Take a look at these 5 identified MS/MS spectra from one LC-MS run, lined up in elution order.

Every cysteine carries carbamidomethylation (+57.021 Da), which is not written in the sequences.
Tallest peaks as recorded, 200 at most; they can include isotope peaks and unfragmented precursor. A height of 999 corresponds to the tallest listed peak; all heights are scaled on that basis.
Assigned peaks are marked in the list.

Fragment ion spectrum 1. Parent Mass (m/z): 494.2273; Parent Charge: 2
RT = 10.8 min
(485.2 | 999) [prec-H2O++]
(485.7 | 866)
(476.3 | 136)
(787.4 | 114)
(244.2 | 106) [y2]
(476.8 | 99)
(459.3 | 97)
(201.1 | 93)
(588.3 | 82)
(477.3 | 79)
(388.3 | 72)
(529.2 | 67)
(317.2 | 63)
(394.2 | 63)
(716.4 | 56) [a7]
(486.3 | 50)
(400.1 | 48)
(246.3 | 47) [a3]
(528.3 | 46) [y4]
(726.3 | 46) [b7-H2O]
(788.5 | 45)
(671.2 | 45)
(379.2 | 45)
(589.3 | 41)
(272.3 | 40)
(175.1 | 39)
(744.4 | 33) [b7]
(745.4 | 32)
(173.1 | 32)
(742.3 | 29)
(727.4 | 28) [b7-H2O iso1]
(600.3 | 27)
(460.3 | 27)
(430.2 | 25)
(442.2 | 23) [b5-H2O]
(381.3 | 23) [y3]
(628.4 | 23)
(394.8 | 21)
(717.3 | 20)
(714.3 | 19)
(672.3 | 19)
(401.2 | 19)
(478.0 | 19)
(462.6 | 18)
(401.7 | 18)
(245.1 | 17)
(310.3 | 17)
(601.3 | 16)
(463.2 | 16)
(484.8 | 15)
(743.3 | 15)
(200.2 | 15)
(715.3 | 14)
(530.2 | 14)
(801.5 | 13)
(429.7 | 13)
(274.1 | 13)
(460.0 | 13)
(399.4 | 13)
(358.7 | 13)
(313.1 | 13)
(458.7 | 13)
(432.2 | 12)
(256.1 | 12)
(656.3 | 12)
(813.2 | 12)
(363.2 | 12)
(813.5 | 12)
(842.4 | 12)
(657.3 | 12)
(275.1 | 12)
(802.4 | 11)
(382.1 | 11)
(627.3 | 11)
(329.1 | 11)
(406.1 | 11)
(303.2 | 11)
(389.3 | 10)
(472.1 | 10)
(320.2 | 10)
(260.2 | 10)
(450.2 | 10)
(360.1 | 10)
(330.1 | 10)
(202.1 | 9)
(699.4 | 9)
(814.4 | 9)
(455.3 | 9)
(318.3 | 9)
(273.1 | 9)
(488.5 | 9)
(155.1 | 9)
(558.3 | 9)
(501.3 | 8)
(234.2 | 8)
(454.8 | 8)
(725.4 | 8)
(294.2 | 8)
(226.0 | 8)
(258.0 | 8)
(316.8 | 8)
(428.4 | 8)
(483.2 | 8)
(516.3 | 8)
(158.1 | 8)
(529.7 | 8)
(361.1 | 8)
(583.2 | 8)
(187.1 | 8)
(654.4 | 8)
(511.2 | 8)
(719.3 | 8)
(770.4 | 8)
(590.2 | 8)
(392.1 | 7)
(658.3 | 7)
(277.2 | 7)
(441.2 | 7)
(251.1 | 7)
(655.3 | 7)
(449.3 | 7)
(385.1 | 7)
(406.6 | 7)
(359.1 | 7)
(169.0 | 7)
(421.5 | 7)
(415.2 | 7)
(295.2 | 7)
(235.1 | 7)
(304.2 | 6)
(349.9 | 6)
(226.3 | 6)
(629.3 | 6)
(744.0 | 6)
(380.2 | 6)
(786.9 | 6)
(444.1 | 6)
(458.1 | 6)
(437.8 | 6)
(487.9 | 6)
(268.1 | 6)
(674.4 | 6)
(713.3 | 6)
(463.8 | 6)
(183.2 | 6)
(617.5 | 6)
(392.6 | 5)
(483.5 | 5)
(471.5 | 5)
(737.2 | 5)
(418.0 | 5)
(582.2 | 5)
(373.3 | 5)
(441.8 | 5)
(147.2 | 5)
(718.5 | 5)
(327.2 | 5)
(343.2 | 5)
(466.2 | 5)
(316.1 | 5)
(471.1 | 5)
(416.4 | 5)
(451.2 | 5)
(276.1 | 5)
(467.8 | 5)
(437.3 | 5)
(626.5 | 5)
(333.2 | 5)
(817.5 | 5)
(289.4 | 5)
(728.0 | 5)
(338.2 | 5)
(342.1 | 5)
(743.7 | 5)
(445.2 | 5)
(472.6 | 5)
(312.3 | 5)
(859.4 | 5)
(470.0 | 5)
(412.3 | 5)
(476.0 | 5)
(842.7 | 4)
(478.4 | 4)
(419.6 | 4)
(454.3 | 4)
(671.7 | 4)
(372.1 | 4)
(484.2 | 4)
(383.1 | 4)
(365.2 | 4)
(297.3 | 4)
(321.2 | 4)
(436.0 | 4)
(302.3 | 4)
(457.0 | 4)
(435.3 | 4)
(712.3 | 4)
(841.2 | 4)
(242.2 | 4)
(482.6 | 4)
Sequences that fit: {"EGSGEFHPK": "99%"}

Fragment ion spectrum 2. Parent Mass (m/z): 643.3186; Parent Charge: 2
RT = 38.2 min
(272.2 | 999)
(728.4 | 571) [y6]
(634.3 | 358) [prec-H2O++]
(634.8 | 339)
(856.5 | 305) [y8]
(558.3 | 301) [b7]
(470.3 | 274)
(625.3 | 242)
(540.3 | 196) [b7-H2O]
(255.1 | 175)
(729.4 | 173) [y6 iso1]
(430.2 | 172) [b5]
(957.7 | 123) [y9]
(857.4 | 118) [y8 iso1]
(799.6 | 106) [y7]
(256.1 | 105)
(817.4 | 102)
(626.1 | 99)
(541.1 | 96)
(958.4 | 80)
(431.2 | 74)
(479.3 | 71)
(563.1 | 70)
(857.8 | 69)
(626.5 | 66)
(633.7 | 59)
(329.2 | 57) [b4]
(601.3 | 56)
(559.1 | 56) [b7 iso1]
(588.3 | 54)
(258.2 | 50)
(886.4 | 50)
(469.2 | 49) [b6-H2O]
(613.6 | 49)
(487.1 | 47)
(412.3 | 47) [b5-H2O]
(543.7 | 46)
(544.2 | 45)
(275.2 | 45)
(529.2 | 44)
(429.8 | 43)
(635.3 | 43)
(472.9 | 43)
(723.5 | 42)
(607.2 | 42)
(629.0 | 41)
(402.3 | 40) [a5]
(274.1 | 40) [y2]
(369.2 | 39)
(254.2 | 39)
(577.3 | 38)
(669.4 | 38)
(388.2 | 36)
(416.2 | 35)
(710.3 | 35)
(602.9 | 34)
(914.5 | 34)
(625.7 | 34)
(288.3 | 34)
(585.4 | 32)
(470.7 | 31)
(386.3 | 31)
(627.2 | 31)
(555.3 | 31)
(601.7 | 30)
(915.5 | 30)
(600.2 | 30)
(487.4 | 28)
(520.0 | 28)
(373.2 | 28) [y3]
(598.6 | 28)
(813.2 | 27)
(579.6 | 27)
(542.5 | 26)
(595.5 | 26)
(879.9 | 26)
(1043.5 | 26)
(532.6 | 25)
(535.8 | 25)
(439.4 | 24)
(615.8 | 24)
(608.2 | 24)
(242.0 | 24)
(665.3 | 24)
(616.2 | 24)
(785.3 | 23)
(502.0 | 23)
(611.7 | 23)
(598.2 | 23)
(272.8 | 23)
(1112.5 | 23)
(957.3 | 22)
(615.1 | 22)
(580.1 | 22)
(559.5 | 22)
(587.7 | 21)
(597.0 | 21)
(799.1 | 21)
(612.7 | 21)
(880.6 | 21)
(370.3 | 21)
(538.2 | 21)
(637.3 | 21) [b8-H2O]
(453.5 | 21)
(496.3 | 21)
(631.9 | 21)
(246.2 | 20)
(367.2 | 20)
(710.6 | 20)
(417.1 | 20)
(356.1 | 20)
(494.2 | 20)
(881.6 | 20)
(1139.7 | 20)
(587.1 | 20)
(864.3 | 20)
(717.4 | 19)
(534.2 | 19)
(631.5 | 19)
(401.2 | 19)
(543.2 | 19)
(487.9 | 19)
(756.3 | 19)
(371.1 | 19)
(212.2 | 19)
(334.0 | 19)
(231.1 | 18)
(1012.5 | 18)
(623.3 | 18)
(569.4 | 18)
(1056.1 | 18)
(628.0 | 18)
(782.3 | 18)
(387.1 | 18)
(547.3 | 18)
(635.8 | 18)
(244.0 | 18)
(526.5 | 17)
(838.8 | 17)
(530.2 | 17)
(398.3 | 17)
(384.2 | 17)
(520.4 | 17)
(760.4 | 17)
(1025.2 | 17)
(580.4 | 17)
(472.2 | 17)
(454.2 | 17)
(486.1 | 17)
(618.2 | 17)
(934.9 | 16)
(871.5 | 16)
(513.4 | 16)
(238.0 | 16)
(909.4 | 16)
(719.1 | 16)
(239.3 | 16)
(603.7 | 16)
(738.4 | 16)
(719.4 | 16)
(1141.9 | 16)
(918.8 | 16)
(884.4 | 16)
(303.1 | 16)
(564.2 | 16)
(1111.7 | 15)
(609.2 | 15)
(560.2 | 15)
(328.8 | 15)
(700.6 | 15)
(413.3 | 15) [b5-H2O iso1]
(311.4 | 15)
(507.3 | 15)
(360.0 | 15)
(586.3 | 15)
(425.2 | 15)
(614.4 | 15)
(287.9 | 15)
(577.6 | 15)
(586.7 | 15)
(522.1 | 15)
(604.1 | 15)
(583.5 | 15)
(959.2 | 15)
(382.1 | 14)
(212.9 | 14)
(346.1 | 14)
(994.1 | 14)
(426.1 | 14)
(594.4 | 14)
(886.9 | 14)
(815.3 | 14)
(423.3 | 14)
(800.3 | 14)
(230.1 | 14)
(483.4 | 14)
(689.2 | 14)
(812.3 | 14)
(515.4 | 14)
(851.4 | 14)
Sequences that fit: {"AAGETGAPEEVVR": "99%"}

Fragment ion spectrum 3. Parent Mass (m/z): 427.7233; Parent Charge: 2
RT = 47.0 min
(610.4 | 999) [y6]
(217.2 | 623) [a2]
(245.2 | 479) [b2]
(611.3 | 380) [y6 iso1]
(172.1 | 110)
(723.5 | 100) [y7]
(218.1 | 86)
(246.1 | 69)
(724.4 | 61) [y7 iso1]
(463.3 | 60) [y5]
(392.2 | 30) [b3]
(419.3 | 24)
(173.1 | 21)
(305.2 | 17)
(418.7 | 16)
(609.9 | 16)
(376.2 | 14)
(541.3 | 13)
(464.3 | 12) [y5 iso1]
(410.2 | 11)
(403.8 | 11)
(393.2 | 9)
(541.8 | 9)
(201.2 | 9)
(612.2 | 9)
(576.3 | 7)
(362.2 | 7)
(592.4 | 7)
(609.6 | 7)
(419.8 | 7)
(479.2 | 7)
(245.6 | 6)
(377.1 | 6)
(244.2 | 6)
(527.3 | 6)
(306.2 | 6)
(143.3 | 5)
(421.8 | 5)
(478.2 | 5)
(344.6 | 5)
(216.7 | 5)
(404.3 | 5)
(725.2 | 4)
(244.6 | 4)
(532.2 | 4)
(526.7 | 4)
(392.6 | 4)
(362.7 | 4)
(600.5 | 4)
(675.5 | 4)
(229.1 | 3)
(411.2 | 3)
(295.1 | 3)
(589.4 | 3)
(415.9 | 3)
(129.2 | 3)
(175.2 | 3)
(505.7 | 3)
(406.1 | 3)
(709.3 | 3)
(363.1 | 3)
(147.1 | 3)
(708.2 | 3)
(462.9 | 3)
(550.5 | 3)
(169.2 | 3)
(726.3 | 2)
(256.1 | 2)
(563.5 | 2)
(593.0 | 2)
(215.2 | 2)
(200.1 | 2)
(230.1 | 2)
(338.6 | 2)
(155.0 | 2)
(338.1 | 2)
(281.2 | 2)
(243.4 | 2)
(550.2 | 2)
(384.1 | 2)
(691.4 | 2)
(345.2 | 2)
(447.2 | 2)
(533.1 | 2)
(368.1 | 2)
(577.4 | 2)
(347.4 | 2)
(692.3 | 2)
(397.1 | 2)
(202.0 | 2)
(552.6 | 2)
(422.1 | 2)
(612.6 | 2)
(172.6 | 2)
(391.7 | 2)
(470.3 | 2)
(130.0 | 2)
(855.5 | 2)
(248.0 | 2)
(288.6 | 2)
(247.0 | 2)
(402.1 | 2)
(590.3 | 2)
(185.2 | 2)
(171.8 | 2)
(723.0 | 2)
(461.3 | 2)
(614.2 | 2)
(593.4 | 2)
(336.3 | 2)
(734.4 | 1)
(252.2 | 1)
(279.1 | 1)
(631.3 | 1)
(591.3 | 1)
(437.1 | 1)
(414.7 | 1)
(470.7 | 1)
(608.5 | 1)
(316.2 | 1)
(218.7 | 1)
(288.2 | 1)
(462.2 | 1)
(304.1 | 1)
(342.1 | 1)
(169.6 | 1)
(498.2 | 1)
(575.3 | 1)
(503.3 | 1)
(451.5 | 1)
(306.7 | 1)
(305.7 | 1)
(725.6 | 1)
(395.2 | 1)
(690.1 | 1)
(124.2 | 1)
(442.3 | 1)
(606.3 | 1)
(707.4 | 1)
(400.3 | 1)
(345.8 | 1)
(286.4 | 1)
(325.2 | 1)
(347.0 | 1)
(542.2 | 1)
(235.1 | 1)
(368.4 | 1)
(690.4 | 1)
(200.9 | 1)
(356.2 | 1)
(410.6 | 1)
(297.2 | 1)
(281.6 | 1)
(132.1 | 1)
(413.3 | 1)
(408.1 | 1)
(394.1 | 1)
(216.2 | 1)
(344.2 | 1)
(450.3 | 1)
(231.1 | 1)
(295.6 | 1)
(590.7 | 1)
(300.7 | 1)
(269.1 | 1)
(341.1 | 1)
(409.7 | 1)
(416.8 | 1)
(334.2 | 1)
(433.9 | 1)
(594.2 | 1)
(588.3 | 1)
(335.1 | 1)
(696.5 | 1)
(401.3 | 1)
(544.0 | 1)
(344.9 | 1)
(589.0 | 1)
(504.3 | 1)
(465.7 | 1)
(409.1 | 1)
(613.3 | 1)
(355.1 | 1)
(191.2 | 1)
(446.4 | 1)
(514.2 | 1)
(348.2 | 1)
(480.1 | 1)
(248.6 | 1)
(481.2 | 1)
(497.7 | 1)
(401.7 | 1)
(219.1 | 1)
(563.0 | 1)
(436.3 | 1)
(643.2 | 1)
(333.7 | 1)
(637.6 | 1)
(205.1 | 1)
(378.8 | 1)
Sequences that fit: {"MIFSAGTK": "99%"}

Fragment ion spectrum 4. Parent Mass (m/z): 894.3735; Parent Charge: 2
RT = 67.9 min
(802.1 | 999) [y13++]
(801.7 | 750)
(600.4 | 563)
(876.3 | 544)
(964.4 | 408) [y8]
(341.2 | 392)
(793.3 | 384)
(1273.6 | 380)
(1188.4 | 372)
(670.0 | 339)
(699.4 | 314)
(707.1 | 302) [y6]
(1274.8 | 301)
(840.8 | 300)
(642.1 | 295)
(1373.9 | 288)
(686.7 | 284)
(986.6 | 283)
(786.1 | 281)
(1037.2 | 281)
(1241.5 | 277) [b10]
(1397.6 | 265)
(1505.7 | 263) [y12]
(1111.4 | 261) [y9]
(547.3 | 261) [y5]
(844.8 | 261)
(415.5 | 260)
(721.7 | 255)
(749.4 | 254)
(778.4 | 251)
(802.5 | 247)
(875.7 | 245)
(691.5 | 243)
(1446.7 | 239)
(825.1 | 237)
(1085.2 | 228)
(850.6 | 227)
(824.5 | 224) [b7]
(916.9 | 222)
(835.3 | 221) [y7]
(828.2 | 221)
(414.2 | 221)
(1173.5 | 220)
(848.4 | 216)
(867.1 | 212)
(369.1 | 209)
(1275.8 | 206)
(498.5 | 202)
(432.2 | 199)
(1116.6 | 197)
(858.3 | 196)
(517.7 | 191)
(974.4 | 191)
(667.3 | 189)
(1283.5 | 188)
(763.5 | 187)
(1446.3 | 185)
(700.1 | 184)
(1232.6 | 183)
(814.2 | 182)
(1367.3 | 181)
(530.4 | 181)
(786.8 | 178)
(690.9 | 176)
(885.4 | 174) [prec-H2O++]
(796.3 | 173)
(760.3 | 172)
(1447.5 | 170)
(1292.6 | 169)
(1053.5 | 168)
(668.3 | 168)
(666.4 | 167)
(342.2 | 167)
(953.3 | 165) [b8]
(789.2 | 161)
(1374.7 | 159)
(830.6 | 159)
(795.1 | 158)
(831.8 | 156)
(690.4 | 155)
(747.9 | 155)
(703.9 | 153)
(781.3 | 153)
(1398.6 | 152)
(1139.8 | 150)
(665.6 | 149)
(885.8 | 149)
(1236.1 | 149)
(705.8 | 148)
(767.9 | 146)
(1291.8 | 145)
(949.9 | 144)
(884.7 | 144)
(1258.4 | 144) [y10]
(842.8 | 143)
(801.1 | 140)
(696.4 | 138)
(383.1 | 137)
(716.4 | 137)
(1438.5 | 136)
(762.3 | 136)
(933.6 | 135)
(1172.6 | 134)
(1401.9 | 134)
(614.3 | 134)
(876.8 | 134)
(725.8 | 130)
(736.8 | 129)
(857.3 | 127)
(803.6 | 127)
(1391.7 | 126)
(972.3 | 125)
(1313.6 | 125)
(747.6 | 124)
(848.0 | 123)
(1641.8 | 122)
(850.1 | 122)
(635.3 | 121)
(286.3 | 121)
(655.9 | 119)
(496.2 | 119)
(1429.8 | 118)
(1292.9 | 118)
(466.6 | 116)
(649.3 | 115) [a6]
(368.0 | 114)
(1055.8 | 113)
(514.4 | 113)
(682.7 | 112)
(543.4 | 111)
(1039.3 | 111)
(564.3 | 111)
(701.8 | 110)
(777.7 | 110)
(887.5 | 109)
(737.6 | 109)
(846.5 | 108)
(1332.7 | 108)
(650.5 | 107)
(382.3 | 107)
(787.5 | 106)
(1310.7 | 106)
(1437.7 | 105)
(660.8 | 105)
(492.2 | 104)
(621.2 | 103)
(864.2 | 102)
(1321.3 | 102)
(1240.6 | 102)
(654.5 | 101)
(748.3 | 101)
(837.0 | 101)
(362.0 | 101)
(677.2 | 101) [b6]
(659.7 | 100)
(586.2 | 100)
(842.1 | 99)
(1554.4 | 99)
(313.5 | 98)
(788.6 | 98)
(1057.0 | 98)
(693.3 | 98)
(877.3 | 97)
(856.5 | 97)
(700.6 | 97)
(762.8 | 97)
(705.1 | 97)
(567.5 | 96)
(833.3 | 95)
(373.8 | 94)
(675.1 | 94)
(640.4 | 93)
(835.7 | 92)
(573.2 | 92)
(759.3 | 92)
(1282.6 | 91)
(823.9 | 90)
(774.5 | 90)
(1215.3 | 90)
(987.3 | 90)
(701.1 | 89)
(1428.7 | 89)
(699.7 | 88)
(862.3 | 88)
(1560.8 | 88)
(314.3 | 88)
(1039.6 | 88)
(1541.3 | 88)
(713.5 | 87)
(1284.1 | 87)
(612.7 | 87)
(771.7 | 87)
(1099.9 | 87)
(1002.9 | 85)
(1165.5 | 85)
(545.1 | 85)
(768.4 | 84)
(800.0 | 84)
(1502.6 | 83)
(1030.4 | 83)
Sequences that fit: {"ANPSCFFEQCGQQSK": "90%"}

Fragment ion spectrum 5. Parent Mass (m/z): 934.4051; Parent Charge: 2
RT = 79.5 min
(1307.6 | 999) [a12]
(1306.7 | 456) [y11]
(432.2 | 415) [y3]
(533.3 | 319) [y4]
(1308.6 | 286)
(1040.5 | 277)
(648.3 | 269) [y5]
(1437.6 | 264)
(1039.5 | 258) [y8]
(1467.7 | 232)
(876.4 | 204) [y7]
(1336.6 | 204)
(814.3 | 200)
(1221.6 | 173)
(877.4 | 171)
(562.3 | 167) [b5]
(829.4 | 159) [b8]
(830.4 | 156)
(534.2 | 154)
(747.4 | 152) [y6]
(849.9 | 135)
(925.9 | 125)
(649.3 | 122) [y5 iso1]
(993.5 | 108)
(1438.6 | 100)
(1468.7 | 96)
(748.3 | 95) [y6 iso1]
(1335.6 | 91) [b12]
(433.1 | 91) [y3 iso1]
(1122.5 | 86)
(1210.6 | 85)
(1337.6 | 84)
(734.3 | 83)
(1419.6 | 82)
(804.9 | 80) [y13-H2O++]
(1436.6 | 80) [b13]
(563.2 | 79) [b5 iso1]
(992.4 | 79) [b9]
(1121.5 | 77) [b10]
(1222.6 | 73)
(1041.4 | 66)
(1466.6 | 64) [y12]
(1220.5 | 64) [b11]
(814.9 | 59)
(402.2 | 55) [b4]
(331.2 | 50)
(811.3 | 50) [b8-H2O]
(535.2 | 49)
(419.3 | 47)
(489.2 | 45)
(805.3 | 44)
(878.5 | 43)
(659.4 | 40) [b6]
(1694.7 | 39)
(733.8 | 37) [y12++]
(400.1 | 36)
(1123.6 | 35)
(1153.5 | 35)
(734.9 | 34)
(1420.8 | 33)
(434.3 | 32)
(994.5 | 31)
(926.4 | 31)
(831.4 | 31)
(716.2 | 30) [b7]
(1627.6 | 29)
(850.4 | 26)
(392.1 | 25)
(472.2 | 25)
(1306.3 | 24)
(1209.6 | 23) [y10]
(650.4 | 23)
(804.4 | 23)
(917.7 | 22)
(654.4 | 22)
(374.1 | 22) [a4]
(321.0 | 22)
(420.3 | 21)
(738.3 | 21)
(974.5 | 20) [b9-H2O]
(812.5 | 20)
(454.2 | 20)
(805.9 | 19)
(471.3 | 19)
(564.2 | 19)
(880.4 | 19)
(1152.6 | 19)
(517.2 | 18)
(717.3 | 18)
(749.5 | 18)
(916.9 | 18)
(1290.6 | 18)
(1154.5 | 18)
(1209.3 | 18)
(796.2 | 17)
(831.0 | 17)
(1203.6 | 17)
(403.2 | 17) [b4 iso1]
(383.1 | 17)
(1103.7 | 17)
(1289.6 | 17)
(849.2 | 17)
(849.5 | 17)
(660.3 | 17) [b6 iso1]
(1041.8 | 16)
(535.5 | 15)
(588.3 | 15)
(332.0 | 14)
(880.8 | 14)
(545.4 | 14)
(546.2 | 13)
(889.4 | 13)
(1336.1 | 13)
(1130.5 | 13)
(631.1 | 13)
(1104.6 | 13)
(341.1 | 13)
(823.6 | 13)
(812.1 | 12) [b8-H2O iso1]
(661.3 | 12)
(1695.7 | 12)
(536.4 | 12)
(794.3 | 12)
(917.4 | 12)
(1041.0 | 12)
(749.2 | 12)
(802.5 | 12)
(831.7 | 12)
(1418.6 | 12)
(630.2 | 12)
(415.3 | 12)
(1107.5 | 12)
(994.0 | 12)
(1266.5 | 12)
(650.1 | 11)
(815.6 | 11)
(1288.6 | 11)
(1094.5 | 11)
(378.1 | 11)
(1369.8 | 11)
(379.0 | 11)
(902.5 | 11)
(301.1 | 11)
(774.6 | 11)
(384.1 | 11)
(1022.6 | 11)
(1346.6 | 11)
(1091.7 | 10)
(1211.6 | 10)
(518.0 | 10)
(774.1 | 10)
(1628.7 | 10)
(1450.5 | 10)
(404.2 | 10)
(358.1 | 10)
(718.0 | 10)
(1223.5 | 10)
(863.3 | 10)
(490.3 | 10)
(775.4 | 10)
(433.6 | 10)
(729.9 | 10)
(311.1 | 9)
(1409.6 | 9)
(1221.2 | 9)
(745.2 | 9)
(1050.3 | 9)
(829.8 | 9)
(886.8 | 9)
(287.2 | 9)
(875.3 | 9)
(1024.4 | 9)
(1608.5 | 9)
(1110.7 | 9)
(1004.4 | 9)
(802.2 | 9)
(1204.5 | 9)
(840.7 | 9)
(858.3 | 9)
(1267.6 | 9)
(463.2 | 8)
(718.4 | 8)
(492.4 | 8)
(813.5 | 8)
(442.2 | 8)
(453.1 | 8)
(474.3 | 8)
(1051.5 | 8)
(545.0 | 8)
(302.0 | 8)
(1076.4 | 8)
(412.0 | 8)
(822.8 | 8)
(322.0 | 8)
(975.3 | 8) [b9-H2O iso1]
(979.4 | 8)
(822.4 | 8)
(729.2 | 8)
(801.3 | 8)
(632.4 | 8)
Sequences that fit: {"GLACCPGLYEVDTPCR": "99%"}

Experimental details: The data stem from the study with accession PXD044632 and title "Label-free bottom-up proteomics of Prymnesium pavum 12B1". Source organism: Prymnesium parvum. Sample conditions: strain: 12B1; material: lyophilized cell pellet; extract: tryptic peptides (urea/SDS lysate). Digestion protease: trypsin. MS instrument: Orbitrap Fusion | fragmentation: CID. Expect fragment mass errors of up to 0.5 m/z.